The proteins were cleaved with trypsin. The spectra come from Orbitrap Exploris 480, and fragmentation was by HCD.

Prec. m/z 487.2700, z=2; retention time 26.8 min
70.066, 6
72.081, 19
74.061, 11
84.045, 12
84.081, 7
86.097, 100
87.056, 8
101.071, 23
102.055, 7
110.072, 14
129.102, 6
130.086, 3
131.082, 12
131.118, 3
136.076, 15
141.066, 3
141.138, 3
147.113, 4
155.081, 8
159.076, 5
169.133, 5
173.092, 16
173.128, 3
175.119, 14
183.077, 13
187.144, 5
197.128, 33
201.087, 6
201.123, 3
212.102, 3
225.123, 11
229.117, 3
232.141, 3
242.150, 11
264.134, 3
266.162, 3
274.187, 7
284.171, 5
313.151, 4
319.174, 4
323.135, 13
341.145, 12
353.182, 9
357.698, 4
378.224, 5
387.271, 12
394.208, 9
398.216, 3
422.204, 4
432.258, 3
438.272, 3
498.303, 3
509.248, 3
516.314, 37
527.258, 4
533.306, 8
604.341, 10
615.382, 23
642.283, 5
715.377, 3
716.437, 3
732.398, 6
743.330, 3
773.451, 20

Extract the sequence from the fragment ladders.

With m/z 487.2700 and charge 2+, the precursor has a neutral mass of 972.525 Da.

y series from the C-terminal end, starting value H2O + H+ (19.018):
y1 175.119: +156.101 = R
y2 274.187: +99.068 = V
y3 387.271: +113.084 = L/I
y4 516.314: +129.043 = E
y5 615.382: +99.068 = V
y6 716.437: +101.055 = T
y7 773.451: +57.014 = G
Between the last y ion and the whole peptide (MH+): 200.08 = maybe A + E, or C + P; order not shown

These singly charged ions give only part of the sequence: [200.08 Da]GTVELVR. Leu and Ile weigh the same, so both are written L.

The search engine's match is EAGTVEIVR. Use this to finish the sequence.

200.08 Da is EA, whose residues add up to 200.080.
The whole peptide comes to 972.524 Da, against 972.525 measured.

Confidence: near certain
Annotated peaks:
175.119,y1
274.187,y2
387.271,y3
516.314,y4
615.382,y5
716.437,y6
773.451,y7
201.087,b2
498.303,y4-H2O
378.224,y7-H2O^2
183.077,b2-H2O
341.145,b4-H2O
102.055,a1
173.092,a2
131.082,int. GT-CO
141.066,int. GT-H2O
159.076,int. GT
173.128,int. TV-CO
201.123,int. TV
229.117,int. VE
72.081,imm(V)
74.061,imm(T)
84.045,imm(E-H2O)
86.097,imm(L/I)